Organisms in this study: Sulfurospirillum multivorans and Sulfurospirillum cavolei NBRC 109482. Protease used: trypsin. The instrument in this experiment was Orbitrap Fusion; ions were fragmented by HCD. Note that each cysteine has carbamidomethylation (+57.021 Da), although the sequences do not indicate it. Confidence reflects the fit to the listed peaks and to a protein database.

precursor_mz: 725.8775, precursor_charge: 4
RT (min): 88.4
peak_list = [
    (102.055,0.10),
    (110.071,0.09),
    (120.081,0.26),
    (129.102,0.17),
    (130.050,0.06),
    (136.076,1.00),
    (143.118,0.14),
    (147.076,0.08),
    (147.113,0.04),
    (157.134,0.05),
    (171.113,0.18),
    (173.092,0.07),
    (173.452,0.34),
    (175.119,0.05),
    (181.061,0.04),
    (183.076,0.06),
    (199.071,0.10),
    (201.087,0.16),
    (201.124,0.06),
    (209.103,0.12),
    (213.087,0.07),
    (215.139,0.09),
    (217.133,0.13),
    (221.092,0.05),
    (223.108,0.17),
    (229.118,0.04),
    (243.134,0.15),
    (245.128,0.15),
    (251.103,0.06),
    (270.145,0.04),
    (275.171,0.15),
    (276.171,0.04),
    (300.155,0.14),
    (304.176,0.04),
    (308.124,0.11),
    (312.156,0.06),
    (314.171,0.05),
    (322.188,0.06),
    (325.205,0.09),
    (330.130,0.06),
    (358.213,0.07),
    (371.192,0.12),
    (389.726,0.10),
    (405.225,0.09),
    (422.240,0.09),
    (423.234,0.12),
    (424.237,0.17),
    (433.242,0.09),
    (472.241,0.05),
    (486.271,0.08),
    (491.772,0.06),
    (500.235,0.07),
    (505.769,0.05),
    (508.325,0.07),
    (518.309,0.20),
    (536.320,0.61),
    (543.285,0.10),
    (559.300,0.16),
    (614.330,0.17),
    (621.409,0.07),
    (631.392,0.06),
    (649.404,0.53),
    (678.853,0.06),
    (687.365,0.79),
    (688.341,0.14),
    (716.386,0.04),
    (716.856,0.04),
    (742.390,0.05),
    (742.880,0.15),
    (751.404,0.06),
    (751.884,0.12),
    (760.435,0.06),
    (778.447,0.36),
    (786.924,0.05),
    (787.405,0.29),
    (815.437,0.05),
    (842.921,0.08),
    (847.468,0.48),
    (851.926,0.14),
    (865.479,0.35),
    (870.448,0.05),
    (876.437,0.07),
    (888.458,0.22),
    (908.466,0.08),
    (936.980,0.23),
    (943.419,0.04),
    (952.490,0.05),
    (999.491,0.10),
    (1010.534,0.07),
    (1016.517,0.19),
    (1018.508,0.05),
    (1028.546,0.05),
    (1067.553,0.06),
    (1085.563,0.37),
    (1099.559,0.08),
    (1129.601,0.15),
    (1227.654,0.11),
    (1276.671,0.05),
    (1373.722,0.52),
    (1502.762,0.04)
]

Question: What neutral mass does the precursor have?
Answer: 2899.481 Da, i.e. (m/z − 1.00728) × 4.

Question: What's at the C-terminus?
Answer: Glutamine, symbol Q.

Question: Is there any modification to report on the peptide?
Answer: Nope.

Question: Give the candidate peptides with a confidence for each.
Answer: HALTLLESYGLEAEPFLQTVEHFKQ
Chance of being right: 99%
Could also be: none

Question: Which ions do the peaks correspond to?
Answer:
- 147.076: y_1
- 275.171: y_2
- 422.240: y_3
- 559.300: y_4
- 688.341: y_5
- 787.405: y_6
- 888.458: y_7
- 1016.517: y_8
- 1129.601: y_9
- 1276.671: y_10
- 1373.722: y_11
- 687.365: y_11(2+)
- 1502.762: y_12
- 751.884: y_12(2+)
- 851.926: y_14(2+)
- 908.466: y_15(2+)
- 936.980: y_16(2+)
- 1018.508: y_17(2+)
- 209.103: b_2
- 322.188: b_3
- 423.234: b_4
- 536.320: b_5
- 649.404: b_6
- 325.205: b_6(2+)
- 778.447: b_7
- 389.726: b_7(2+)
- 865.479: b_8
- 433.242: b_8(2+)
- 1028.546: b_9
- 1085.563: b_10
- 543.285: b_10(2+)
- 130.050: y_1-NH3
- 870.448: y_7-H2O
- 999.491: y_8-NH3
- 678.853: y_11-NH3(2+)
- 742.880: y_12-H2O(2+)
- 842.921: y_14-H2O(2+)
- 304.176: b_3-H2O
- 405.225: b_4-H2O
- 518.309: b_5-H2O
- 631.392: b_6-H2O
- 760.435: b_7-H2O
- 847.468: b_8-H2O
- 424.237: b_8-H2O(2+)
- 1010.534: b_9-H2O
- 505.769: b_9-H2O(2+)
- 1067.553: b_10-H2O
- 508.325: a_5
- 621.409: a_6
- 143.118: internal-GL-CO
- 171.113: internal-GL
- 173.092: internal-EA-CO
- 183.076: internal-EA-H2O
- 201.087: internal-EA
- 201.124: internal-TV
- 215.139: internal-LT
- 217.133: internal-PF-CO
- 221.092: internal-YG
- 223.108: internal-SY-CO
- 229.118: internal-VE
- 243.134: internal-LE
- 245.128: internal-PF
- 251.103: internal-SY
- 276.171: internal-FK
- 300.155: internal-GLE
- 308.124: internal-SYG
- 314.171: internal-LEA
- 330.130: internal-EAE
- 358.213: internal-PFL
- 371.192: internal-GLEA
- 486.271: internal-PFLQ
- 102.055: imm. E
- 110.071: imm. H
- 120.081: imm. F
- 136.076: imm. Y

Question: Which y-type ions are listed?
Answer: y1, y2, y3, y4, y5, y6, y7, y8, y9, y10, y11, y12, y14, y15, y16 and y17.